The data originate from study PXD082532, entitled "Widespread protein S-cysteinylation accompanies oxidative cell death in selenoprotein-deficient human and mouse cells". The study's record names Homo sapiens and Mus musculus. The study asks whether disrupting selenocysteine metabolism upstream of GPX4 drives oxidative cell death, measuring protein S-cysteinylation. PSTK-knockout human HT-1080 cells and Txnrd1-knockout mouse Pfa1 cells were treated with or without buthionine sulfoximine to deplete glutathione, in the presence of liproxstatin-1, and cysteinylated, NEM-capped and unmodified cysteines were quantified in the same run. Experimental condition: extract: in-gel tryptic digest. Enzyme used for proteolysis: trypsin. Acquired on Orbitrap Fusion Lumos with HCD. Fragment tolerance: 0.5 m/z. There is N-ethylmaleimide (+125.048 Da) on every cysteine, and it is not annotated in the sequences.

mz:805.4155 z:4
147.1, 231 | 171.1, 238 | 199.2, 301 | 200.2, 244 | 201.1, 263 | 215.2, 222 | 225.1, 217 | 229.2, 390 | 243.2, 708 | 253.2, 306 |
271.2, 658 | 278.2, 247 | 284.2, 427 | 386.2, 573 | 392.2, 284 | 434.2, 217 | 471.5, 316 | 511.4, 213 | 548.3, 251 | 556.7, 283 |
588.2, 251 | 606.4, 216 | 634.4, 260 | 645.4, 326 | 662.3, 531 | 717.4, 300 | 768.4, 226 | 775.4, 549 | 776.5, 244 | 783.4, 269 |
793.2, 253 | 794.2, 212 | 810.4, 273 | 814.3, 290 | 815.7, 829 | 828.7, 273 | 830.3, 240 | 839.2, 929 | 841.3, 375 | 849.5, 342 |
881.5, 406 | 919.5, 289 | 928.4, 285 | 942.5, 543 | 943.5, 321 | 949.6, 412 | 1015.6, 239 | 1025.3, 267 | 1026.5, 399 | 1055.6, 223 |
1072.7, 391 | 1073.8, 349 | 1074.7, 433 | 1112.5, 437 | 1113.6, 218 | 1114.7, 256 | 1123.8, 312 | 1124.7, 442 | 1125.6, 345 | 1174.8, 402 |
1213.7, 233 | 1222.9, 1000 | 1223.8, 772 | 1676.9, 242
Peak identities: 147.1 = y1, 199.2 = y3^2+, 243.2 = a2, 271.2 = b2, 284.2 = y2, 434.2 = b3, 548.3 = b4, 606.4 = y11^2+, 634.4 = y18^3+ or a5, 662.3 = b5, 775.4 = b6, 776.5 = b6 13C, 783.4 = y22^3+, 815.7 = y23^3+, 839.2 = y16^2+, 841.3 = y7, 942.5 = y8, 943.5 = y8 13C, 1015.6 = y19-H2O^2+, 1055.6 = y9, 1112.5 = y10, 1113.6 = y10 13C, 1114.7 = y21-H2O^2+, 1123.8 = y21^2+, 1213.7 = y23-H2O^2+, 1222.9 = y23^2+, 1676.9 = y16
Best candidate: [Acetyl]-LDYNNIPTVVFSHPPIGTVGLTEDEAIHK
Confidence in the match: 75%
Alternative assignments: another sequence or form, probability 25%
Neutral mass: 3217.633 Da